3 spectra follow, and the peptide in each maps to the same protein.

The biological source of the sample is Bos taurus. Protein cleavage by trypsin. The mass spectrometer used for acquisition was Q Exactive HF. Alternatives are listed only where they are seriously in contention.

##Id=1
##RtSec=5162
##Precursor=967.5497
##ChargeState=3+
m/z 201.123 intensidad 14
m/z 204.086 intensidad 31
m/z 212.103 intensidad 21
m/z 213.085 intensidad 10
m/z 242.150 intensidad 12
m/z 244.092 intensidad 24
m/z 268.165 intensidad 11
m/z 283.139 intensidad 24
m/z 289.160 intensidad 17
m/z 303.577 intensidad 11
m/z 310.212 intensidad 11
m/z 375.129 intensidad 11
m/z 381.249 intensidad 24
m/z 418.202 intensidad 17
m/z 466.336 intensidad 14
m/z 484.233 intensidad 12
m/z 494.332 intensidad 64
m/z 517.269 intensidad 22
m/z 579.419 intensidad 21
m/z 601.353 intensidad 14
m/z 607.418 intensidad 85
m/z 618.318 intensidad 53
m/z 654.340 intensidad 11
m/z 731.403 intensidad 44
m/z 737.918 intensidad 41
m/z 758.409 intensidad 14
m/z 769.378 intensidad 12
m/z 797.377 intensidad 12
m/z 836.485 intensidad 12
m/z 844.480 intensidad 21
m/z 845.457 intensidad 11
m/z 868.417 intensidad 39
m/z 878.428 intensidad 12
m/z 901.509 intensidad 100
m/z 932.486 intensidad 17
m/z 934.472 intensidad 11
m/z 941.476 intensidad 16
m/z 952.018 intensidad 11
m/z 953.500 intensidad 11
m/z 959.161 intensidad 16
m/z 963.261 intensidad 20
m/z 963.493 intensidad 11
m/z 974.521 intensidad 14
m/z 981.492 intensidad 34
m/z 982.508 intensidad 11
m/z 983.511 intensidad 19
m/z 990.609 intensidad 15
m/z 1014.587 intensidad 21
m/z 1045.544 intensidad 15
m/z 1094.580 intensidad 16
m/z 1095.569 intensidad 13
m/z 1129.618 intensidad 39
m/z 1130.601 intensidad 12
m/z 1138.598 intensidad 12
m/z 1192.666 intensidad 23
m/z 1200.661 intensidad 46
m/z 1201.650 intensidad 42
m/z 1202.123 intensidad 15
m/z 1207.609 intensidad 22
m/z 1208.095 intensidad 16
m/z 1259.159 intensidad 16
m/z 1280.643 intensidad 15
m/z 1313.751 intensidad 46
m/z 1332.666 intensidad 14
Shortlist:
#1 APVIIIPQSSVSPNAIIADLGLITVENR - high
Matched peaks:
y8: 901.509
b6: 607.418
b5: 494.332
y5: 618.318
y11: 1200.661
y12: 1313.751
y6: 731.403
y10: 1129.618
b4: 381.249
EN internal: 244.092
PNA internal: 283.139
y4: 517.269
PN internal: 212.103
y9: 1014.587
a6: 579.419
y7: 844.480
y3: 418.202
y2: 289.160
TV internal: 201.123
a5: 466.336
y22-H2O^2: 1138.598
PVI internal: 310.212
b3: 268.165

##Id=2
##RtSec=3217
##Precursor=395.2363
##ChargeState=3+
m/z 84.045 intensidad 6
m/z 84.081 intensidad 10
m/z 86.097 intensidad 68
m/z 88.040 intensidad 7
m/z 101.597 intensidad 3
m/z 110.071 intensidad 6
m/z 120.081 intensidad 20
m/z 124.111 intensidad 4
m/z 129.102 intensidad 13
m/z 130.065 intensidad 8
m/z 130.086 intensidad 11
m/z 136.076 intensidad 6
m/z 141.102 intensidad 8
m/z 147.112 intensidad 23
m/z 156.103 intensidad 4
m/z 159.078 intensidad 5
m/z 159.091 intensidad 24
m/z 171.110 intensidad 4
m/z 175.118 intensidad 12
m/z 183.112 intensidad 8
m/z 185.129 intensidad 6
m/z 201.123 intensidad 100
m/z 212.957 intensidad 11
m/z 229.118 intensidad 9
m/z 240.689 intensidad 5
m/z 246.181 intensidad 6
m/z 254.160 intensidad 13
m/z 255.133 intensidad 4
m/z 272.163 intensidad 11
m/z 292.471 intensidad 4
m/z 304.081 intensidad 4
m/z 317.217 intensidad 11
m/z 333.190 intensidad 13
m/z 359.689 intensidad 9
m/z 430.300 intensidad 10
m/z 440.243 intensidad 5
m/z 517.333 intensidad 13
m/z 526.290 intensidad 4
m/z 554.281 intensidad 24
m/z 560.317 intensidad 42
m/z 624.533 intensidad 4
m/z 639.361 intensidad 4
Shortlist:
#1 RPWNLSLAVK - high
Matched peaks:
imm. L/I: 86.097
b4: 554.281
imm. W: 159.091
y1: 147.112
y5: 517.333
b2: 254.160
y1-H2O: 129.102
y3: 317.217
y1-NH3: 130.086
y4: 430.300
imm. K-NH3: 84.081
y2: 246.181
b3: 440.243
a4: 526.290

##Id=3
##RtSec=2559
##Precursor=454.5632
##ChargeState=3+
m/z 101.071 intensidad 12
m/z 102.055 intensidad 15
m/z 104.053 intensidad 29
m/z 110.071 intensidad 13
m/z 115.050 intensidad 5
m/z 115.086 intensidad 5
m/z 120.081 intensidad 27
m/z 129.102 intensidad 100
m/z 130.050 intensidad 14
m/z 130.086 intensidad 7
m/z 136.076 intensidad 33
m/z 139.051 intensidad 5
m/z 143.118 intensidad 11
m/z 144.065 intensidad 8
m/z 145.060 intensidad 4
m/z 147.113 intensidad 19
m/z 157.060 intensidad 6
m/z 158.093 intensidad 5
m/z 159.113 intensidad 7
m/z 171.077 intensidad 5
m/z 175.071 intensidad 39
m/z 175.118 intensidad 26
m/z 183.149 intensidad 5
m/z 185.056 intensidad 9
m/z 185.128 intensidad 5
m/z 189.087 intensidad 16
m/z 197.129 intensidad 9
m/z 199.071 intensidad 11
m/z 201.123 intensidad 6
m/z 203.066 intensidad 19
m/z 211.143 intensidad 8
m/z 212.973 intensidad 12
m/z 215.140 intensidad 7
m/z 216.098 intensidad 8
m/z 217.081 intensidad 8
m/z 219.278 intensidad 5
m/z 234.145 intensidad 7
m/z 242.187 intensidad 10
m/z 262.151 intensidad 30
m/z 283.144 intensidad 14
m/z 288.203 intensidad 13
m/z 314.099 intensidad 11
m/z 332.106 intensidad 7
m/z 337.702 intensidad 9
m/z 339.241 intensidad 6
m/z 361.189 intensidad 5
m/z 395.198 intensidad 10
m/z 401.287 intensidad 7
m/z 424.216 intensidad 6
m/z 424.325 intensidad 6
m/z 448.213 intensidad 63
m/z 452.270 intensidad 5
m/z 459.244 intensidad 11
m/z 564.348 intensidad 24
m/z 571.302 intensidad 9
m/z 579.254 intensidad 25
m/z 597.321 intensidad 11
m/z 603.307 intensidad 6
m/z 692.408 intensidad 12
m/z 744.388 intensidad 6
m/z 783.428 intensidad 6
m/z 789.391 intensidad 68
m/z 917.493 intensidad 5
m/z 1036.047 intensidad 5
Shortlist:
#1 DSELKPLMGESR - high
Matched peaks:
y7: 789.391
y4: 448.213
a2: 175.071
y2: 262.151
imm. M: 104.053
y1: 175.118
y5: 579.254
b2: 203.066
SE-CO internal: 189.087
imm. E: 102.055
y8^2: 459.244
b3-H2O: 314.099
SE-H2O internal: 199.071
y7^2: 395.198
LK internal: 242.187
b2-H2O: 185.056
y10-H2O^2: 571.302
PL internal: 211.143
y4-NH3^2: 216.098
SE internal: 217.081
b3: 332.106
b7: 783.428
LKP internal: 339.241
y1-NH3: 158.093
y8: 917.493
PL-CO internal: 183.149

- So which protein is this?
  Vacuolar protein sorting 13 homolog C (VPS13C, E1BPX1).